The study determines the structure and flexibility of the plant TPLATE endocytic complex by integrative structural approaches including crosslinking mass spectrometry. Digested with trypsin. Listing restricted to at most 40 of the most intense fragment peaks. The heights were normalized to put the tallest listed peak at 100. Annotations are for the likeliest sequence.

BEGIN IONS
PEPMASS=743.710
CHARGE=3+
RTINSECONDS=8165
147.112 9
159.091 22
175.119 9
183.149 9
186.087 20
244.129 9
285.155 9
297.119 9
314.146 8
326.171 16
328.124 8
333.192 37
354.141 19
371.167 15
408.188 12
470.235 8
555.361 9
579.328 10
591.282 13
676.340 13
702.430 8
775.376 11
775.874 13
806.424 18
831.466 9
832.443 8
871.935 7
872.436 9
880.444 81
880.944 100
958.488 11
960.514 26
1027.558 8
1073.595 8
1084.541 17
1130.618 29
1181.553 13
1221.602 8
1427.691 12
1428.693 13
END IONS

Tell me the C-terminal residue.
The residue is lysine (K).

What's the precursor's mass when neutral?
Evaluating 3 × (m/z − 1.00728) gives 2228.108 Da.

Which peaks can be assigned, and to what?
y1+ at 147.112, immonium W at 159.091, b2+ at 186.087, QGV internal at 285.155, b3-NH3+ at 297.119, b3+ at 314.146, PID internal at 326.171, y2+ at 333.192, b4-NH3+ at 354.141, b4+ at 371.167, b5+ at 470.235, y4+ at 579.328, y5-H2O+ at 676.340, y13++ at 775.376, y13++ isotope at 775.874, y15-NH3++ at 871.935, y15-NH3++ isotope at 872.436, y17++ at 958.488, y9+ at 1084.541, y10+ at 1221.602

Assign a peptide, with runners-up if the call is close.
ANQGVPIDVNHGFSVDFVWK - 99%

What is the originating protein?
Regulator of nonsense transcripts 1 homolog (UPF1, Q9FJR0), residues 415 to 434.

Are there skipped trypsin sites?
Count: 0.